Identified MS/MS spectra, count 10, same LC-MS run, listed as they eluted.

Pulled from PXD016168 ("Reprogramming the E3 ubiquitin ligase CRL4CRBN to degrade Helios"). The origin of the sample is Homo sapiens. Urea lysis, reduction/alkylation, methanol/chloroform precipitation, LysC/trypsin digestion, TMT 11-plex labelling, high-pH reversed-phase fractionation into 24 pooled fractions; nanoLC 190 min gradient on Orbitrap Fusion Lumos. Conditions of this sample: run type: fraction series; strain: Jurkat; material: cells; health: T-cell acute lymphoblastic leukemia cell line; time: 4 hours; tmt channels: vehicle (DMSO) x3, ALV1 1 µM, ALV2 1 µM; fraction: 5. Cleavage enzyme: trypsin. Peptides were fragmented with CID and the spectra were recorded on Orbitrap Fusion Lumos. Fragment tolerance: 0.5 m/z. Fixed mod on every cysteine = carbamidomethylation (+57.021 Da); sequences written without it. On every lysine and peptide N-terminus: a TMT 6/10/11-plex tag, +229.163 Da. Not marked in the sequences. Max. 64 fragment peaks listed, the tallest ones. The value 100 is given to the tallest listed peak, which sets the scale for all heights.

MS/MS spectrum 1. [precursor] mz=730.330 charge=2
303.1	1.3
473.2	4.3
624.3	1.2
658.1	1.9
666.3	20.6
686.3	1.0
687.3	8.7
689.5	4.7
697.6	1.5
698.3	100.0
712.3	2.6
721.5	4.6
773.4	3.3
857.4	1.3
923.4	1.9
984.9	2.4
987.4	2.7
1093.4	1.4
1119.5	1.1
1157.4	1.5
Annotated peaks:
m/z 303.1: y2+
m/z 473.2: b2+
m/z 721.5: p-H2O++
m/z 987.4: y7+
m/z 1157.4: b7+
Possible sequences:
- QDFNM[Oxidation]M[Oxidation]EQR (prob. 0.90)
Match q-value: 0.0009
From protein: Gamma-adducin (ADD3, Q9UEY8)
Protein positions: 47-55
Stretches of unproven order: Q1-D2, F3-E7, Q8-R9

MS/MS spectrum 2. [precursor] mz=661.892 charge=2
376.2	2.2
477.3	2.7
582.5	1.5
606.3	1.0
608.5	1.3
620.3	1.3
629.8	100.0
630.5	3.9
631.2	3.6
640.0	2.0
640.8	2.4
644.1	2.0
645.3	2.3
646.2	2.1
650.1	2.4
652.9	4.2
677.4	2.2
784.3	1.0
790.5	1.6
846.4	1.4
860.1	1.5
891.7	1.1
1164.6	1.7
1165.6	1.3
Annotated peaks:
m/z 376.2: y1+
m/z 477.3: y2+
m/z 606.3: y3+
m/z 652.9: p-H2O++
m/z 677.4: y4+
m/z 846.4: b6+
Possible sequences:
- GM[Oxidation]VIAETK (prob. 0.90)
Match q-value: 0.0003
From protein: Golgin subfamily A member 4 (GOLGA4, Q13439)
Protein positions: 363-370
Stretches of unproven order: G1-I4

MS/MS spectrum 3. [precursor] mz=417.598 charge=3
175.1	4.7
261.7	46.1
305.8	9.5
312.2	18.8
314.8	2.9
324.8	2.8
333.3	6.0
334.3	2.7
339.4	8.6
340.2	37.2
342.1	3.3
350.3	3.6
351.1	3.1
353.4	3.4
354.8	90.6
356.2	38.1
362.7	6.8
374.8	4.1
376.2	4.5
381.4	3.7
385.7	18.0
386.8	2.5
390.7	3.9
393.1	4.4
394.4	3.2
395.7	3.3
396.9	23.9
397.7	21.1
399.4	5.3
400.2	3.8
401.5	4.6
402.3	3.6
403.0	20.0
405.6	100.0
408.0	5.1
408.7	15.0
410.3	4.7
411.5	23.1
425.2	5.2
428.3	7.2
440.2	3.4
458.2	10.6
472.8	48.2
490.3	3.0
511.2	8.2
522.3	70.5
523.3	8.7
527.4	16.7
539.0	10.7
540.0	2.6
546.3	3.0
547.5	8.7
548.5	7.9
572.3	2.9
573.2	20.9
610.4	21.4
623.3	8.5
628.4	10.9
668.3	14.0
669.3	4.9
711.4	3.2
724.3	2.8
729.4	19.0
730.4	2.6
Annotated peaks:
m/z 175.1: y1+
m/z 261.7: y4++
m/z 305.8: b4-H2O++
m/z 312.2: y2+
m/z 356.2: b5-H2O++
m/z 362.7: y6++
m/z 410.3: b2-H2O+
m/z 425.2: y3+
m/z 428.3: b2+
m/z 522.3: y4+
m/z 523.3: y4+ isotope
m/z 527.4: b3+
m/z 539.0: b8++
m/z 610.4: b4-H2O+
m/z 623.3: y5+
m/z 628.4: b4+
m/z 711.4: b5-H2O+
m/z 724.3: y6+
m/z 729.4: b5+
m/z 730.4: b5+ isotope
Possible sequences:
- VVVTTPLHR (prob. 0.99)
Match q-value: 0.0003
From protein: Myb-related protein B (MYBL2, P10244)
Protein positions: 483-491
Stretches of unproven order: V1-V2

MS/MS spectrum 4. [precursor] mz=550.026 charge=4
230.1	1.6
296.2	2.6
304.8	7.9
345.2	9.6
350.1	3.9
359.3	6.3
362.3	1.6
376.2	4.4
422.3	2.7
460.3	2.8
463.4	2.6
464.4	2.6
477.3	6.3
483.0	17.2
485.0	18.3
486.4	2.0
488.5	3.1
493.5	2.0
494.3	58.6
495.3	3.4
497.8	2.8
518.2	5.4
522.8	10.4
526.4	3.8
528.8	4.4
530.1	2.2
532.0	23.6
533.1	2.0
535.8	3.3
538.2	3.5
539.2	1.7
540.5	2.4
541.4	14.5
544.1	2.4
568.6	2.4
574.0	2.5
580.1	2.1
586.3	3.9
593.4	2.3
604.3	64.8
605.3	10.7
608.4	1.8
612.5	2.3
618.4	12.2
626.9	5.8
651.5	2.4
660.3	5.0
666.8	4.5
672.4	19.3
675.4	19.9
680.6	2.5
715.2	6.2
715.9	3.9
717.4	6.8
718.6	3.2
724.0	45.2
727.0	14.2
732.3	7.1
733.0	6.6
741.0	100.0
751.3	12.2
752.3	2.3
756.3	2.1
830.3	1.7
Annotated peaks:
m/z 345.2: y3+
m/z 460.3: y4+
m/z 483.0: y13+++
m/z 485.0: y9++
m/z 494.3: b2+
m/z 495.3: b2+ isotope
m/z 532.0: b11+++
m/z 586.3: y6-H2O+
m/z 604.3: y6+
m/z 605.3: y6+ isotope
m/z 626.9: y11++
m/z 672.4: b9++
m/z 675.4: y12++
m/z 717.4: y7+
m/z 718.6: y7+ isotope
m/z 724.0: y13++
m/z 741.0: b10++
m/z 751.3: b4+
m/z 752.3: b4+ isotope
Possible sequences:
- TYPCPPHFNHLGSDVAR (prob. 0.99)
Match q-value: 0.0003
From protein: DNA-directed RNA polymerase, mitochondrial (POLRMT, O00411)
Protein positions: 806-822
Stretches of unproven order: T1-Y2, P3-C4, H7-F8, G12-S13, V15-R17

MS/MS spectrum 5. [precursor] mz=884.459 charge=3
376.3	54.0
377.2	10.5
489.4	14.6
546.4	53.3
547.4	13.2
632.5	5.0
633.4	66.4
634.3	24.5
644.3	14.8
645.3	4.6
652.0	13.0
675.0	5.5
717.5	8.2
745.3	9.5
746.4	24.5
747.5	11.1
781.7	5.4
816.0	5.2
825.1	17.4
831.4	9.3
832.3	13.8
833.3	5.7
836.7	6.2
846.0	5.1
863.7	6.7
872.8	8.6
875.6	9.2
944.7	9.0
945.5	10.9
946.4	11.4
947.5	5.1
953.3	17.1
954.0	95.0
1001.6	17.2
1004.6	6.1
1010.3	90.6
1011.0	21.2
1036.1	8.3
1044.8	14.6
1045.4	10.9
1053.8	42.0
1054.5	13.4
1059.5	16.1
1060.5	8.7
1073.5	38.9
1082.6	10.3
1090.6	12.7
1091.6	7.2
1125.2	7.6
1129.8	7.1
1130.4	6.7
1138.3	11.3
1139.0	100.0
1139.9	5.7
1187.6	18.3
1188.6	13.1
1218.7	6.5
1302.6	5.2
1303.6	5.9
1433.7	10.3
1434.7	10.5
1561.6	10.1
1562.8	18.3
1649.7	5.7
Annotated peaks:
m/z 376.3: y1+
m/z 377.2: y1+ isotope
m/z 489.4: y2+
m/z 546.4: y3+
m/z 547.4: y3+ isotope
m/z 633.4: y4+
m/z 634.3: y4+ isotope
m/z 644.3: b4+
m/z 645.3: b4+ isotope
m/z 652.0: b10++
m/z 717.5: b11++
m/z 745.3: b5+
m/z 746.4: y5+
m/z 747.5: y5+ isotope
m/z 816.0: b13-H2O++
m/z 825.1: b13++
m/z 832.3: b6+
m/z 833.3: b6+ isotope
m/z 875.6: y6+
m/z 946.4: b7+
m/z 947.5: b7+ isotope
m/z 953.3: b15++
m/z 954.0: y15++
m/z 1004.6: y16++
m/z 1010.3: b16++
m/z 1053.8: b17++
m/z 1059.5: b8+
m/z 1060.5: b8+ isotope
m/z 1073.5: b18-H2O++ or y8-NH3+
m/z 1090.6: y8+
m/z 1091.6: y8+ isotope
m/z 1139.0: b19++
m/z 1187.6: b9+
m/z 1188.6: b9+ isotope
m/z 1218.7: y9+
m/z 1302.6: b10+
m/z 1433.7: b11+
m/z 1434.7: b11+ isotope
m/z 1561.6: b12+
Possible sequences:
- GDLETSNLQDMQSQEISGLK (prob. 0.99)
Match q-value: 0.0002
From protein: Centromere protein F (CENPF, P49454)
Protein positions: 1243-1262
Stretches of unproven order: G1-E4

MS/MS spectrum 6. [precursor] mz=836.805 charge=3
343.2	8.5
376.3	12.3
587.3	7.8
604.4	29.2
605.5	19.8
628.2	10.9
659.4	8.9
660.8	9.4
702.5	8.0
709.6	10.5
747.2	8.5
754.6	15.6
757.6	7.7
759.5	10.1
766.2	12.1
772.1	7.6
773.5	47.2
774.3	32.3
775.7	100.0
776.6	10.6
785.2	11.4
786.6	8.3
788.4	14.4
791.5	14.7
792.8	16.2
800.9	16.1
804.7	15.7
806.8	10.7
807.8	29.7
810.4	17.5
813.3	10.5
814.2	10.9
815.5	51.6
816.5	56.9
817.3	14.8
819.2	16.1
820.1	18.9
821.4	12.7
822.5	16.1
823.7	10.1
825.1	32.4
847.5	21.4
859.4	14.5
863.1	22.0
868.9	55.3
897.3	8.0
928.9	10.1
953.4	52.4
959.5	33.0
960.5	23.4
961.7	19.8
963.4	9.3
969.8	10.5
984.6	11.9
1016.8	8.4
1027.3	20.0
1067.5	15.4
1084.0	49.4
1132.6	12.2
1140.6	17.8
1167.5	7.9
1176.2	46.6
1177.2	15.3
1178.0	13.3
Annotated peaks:
m/z 343.2: b1+
m/z 376.3: y1+
m/z 604.4: y3+
m/z 702.5: y4-NH3+ or y8-H2O++
m/z 747.2: y9++
m/z 773.5: b5+ or b11++
m/z 775.7: y10++
m/z 816.5: y5+
m/z 817.3: y5+ isotope
m/z 868.9: y12++
m/z 953.4: b14++
m/z 959.5: b7+
m/z 960.5: b7+ isotope
m/z 963.4: y6+
m/z 1027.3: y15++
m/z 1084.0: y16++
Possible sequences:
- ILMADADGATKFPDVEK (prob. 0.99)
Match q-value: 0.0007
From protein: Dolichyl-phosphate beta-glucosyltransferase (ALG5, Q9Y673)
Protein positions: 159-175
Stretches of unproven order: M3-D5, A6-D7, A9-K11, P13-D14, V15-E16

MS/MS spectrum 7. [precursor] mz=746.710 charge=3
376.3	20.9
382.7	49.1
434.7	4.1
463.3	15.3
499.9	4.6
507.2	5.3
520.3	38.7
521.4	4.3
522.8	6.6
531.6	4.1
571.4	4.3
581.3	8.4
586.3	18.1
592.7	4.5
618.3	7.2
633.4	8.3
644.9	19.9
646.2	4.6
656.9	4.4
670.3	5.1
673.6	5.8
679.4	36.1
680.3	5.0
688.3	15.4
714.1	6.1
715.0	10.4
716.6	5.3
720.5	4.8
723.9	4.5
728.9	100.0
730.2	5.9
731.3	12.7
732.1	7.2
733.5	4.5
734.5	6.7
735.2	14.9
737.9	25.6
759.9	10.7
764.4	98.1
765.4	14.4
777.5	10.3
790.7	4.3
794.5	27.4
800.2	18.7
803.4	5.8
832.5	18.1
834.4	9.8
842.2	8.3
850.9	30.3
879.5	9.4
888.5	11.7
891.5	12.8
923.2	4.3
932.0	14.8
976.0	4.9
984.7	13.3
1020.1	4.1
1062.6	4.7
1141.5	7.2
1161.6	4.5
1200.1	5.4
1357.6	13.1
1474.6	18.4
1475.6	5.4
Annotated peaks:
m/z 376.3: y1+
m/z 382.7: y5++ or b5++
m/z 571.4: b8++
m/z 644.9: b9++
m/z 679.4: b10-H2O++
m/z 688.3: b10++
m/z 728.9: b11-H2O++ or y11-H2O++
m/z 737.9: y11++ or b11++
m/z 764.4: y5+ or b5+
m/z 777.5: b12-H2O++
m/z 879.5: b6+
m/z 932.0: b15++
m/z 1141.5: b8+
m/z 1357.6: b10-H2O+
m/z 1474.6: y11+ or b11+
Possible sequences:
- GQFTTDFDFSVPGSM[Oxidation]K (prob. 0.85)
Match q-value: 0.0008
From protein: Transformation/transcription domain-associated protein (TRRAP, Q9Y4A5)
Protein positions: 3418-3433
Stretches of unproven order: G1-D6, F7-D8, V11-M15

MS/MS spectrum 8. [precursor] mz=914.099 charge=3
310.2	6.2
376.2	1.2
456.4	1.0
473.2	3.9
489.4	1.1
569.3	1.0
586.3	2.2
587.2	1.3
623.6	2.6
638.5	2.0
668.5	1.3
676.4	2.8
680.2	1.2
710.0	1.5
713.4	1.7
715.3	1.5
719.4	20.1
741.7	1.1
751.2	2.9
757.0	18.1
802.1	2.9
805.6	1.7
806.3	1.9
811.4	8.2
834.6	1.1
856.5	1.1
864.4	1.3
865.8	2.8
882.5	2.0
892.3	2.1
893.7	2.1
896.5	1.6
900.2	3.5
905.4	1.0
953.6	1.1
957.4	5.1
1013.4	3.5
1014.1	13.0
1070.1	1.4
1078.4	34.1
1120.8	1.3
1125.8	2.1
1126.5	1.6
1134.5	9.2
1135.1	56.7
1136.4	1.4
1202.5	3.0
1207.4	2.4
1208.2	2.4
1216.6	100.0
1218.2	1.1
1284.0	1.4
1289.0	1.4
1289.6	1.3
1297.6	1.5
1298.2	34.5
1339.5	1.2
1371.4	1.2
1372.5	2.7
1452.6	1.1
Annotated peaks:
m/z 310.2: y2+
m/z 473.2: y3+
m/z 586.3: y4+
m/z 719.4: b17+++
m/z 757.0: b18+++
m/z 811.4: y6-NH3+ or b19+++
m/z 900.2: b14++
m/z 957.4: b15++
m/z 1013.4: b16++
m/z 1078.4: b17++
m/z 1134.5: b18++
m/z 1216.6: b19++
Possible sequences:
- DHVSLGDYEIHDGMNLELYYQ (prob. 0.99)
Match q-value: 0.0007
From protein: Ubiquitin-like protein 5 (UBL5, Q9BZL1)
Protein positions: 53-73
Stretches of unproven order: D1-M14, Y20-Q21

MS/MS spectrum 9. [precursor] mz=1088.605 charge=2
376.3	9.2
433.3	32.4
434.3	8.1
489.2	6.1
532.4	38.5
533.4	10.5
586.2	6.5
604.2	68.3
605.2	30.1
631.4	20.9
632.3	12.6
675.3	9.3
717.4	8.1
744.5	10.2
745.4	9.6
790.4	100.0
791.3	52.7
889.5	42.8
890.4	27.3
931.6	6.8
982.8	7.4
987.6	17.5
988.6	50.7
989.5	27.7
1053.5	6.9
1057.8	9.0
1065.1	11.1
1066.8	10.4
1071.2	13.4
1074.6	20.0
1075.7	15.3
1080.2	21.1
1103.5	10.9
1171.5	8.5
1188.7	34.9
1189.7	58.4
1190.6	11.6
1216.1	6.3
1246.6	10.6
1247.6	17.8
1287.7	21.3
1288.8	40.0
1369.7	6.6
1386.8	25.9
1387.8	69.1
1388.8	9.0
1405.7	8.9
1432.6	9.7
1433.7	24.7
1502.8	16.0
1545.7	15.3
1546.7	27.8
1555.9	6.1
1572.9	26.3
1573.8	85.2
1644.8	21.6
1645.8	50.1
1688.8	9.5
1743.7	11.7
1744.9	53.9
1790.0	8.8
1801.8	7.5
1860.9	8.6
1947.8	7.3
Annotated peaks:
m/z 376.3: y1+
m/z 433.3: y2+
m/z 434.3: y2+ isotope
m/z 489.2: b3+
m/z 532.4: y3+
m/z 533.4: y3+ isotope
m/z 586.2: b4-H2O+
m/z 604.2: b4+
m/z 605.2: b4+ isotope
m/z 631.4: y4+
m/z 675.3: b5+
m/z 744.5: y5+
m/z 790.4: b6+
m/z 791.3: b6+ isotope
m/z 889.5: b7+
m/z 890.4: b7+ isotope
m/z 987.6: y7+
m/z 988.6: b8+
m/z 989.5: b8+ isotope
m/z 1074.6: y8+
m/z 1075.7: y8+ isotope
m/z 1171.5: b10-H2O+
m/z 1188.7: y9+
m/z 1189.7: b10+
m/z 1190.6: b10+ isotope
m/z 1246.6: b11+
m/z 1287.7: y10+
m/z 1369.7: y11-NH3+
m/z 1386.8: y11+
m/z 1432.6: b12+
m/z 1545.7: b13+
m/z 1555.9: y13-NH3+
m/z 1572.9: y13+
m/z 1644.8: b14+
Possible sequences:
- SATDADVVNSGWLVVGK (prob. 0.99)
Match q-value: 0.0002
From protein: Golgi-specific brefeldin A-resistance guanine nucleotide exchange factor 1 (GBF1, Q92538)
Protein positions: 1336-1352
Stretches of unproven order: S1-T3

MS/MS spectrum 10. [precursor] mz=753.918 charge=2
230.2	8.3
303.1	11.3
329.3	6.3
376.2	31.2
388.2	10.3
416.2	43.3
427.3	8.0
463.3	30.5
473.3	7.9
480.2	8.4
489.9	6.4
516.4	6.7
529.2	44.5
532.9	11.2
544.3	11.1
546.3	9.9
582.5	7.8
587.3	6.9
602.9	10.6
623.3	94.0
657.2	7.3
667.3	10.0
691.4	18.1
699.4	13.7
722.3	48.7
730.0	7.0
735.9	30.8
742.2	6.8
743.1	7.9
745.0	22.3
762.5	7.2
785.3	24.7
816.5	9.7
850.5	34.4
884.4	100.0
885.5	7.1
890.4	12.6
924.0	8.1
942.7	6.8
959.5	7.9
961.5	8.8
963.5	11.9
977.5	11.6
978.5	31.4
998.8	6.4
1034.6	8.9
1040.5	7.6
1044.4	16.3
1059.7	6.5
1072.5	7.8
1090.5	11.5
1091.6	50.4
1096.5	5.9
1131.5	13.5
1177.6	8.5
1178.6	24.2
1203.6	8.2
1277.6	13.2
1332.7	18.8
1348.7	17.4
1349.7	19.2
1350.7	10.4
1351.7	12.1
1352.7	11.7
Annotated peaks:
m/z 388.2: a1+
m/z 416.2: b1+
m/z 473.3: b2+
m/z 516.4: a3+
m/z 544.3: b3+
m/z 546.3: y10++
m/z 691.4: b4+
m/z 745.0: p-H2O++
m/z 762.5: b5+
m/z 816.5: y7+
m/z 890.4: b6+
m/z 959.5: b7-H2O+
m/z 963.5: y8+
m/z 977.5: b7+
m/z 1034.6: y9+
m/z 1072.5: b8-H2O+
m/z 1090.5: b8+
m/z 1091.6: y10+
m/z 1203.6: b9+
m/z 1332.7: b10+
Possible sequences:
- WGAFAQSILER (prob. 0.99)
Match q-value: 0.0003
From protein: DNA topoisomerase 3-alpha (TOP3A, Q13472)
Protein positions: 389-399
Stretches of unproven order: none